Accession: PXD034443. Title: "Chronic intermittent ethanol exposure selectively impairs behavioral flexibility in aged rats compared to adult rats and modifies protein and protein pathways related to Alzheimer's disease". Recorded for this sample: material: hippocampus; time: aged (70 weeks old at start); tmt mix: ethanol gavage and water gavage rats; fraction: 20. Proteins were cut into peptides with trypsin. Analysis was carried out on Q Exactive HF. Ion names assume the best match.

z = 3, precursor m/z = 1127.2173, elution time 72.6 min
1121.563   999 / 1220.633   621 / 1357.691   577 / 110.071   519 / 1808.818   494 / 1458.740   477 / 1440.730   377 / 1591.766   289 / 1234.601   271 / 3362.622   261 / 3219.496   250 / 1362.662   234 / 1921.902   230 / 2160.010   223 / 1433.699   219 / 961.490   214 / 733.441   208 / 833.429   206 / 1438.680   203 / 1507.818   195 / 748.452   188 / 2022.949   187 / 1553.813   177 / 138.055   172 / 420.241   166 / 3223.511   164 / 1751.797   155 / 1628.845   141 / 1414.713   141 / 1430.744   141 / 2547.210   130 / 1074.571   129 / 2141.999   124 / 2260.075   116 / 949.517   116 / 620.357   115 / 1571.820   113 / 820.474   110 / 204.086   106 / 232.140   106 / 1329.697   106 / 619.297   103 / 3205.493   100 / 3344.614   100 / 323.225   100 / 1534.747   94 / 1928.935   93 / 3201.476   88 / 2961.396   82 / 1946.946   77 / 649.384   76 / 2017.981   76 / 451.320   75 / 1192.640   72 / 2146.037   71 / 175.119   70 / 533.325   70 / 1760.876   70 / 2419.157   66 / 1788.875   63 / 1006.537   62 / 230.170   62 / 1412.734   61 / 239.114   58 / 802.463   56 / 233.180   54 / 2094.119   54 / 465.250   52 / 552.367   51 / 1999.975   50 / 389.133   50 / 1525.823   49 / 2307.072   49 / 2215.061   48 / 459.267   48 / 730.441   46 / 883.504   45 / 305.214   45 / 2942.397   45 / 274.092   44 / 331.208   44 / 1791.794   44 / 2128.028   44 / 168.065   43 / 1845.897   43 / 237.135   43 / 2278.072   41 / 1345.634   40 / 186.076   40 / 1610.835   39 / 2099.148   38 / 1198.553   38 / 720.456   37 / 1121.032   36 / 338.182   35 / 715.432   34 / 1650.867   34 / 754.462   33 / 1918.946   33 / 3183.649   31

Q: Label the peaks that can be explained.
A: H immonium (110.07), y1 (175.12), y2 (232.14), int. VH (237.14), int. HT (239.11), intact tag (305.21), y3 (331.21), int. VHT (338.18), int. SEGD (389.13), b1 (420.24), y4 (459.27), b2 (533.33), y5 (619.30), b3 (620.36), b4-H2O (715.43), b4 (733.44), b5-H2O (802.46), b5 (820.47), y7 (833.43), b6 (949.52), y8 (961.49), b7 (1006.54), y9 (1074.57), y20-H2O++ (1121.03), b8 (1121.56), a9 (1192.64), b9 (1220.63), y10 (1234.60), a10 (1329.70), y11-NH3 (1345.63), b10 (1357.69), y11 (1362.66), a11 (1430.74), y12 (1433.70), b11-H2O (1440.73), b11 (1458.74), y13 (1534.75), b12-H2O (1553.81), b12 (1571.82), y14 (1591.77), b13-H2O (1610.84), b13 (1628.85), y15 (1751.80), a14 (1760.88), b14 (1788.88), y16-NH3 (1791.79), y16 (1808.82), b15 (1845.90), a16 (1918.95), y17 (1921.90), b16-H2O (1928.94), b16 (1946.95), b17-H2O (1999.98), b17 (2017.98), y18 (2022.95), b18-H2O (2128.03), y19-H2O (2142.00), b18 (2146.04), y19 (2160.01), b20 (2419.16), b21 (2547.21), y27-H2O (2942.40)

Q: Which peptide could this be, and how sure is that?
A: (tmtpro)-DLSLSEGDVHTLGC(cam)GTAQC(cam)LQITC(cam)QVGR (confidence 0.99)

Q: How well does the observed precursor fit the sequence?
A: The calculated m/z equals 1127.2170; accordingly, the error equals +0.3 ppm.

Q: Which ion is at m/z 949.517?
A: The peak at m/z 949.517 belongs to b6, i.e. the first 6 residues (DLSLSE), charge 1+.